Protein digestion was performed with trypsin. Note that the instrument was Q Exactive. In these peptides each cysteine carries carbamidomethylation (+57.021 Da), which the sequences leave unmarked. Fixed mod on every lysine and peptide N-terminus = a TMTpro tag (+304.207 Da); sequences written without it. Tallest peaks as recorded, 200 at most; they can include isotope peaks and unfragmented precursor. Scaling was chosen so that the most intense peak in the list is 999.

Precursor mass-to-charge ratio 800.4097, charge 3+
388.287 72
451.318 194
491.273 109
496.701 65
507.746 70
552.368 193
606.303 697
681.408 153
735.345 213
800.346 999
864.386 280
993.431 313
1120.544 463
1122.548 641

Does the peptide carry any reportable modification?
No modification to report.

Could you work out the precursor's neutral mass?
Taking the proton mass 1.00728 off the m/z and then multiplying by 3 gives 2398.207 Da.

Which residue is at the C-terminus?
The residue is lysine (K).

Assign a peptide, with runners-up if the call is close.
1. GEDEEENNLEVRETK | 99%

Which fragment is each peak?
451.318: y1
552.368: y2
681.408: y3
491.273: b2
606.303: b3
735.345: b4
864.386: b5
993.431: b6